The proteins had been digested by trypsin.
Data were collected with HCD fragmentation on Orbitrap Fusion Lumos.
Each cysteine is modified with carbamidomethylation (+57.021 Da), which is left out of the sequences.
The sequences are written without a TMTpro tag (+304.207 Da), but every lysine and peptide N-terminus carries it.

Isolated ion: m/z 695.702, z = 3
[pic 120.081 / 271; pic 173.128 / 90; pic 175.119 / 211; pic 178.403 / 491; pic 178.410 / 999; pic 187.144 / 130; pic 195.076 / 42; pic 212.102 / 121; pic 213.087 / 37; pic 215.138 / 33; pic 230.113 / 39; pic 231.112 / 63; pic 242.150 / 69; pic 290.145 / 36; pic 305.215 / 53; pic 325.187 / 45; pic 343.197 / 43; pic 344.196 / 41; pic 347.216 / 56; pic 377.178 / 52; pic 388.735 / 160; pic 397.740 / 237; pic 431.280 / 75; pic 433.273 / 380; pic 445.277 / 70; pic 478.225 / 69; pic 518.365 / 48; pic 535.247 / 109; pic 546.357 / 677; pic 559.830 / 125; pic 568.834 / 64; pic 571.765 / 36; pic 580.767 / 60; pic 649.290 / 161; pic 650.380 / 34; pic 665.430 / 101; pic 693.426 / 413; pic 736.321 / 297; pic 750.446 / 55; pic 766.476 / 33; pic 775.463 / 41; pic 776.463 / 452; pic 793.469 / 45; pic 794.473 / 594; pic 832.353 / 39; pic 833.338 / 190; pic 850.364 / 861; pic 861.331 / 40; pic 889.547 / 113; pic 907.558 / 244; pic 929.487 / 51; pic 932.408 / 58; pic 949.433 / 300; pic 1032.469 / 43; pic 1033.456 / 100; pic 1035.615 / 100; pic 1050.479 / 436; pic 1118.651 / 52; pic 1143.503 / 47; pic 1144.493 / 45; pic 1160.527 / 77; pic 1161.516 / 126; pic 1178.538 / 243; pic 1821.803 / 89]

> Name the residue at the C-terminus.
Arginine, i.e. R.

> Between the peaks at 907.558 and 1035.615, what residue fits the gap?
The spacing of 128.057 matches glutamine (Q), whose residue mass is 128.059.

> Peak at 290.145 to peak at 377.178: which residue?
The gap is 87.033, which matches serine (S), residue mass 87.032.

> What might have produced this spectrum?
QLFTLQTVNSNGTSDR (confidence 0.99)

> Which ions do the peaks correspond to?
120.081,imm(F)
175.119,y1
187.144,TL-CO internal
212.102,QT-H2O internal
215.138,TL internal
230.113,QT internal
242.150,LQ internal
290.145,y2
305.215,intact tag
325.187,TLQ-H2O internal
343.197,TLQ internal
377.178,y3
433.273,b1
478.225,y4
518.365,a2
535.247,y5
546.357,b2
580.767,y11-H2O 2+
649.290,y6
665.430,a3
693.426,b3
736.321,y7
766.476,a4
776.463,b4-H2O
794.473,b4
832.353,y8-H2O
833.338,y8-NH3
850.364,y8
889.547,b5-H2O
907.558,b5
932.408,y9-NH3
949.433,y9
1032.469,y10-H2O
1033.456,y10-NH3
1035.615,b6
1050.479,y10
1118.651,b7-H2O
1160.527,y11-H2O
1161.516,y11-NH3
1178.538,y11

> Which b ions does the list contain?
b1, b2, b3, b4, b5 and b6.

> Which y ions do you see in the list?
y1, y2, y3, y4, y5, y6, y7, y8, y9, y10 and y11.

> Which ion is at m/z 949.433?
Ion y9 is the peak at m/z 949.433: the last 9 residues (VNSNGTSDR), charge 1+.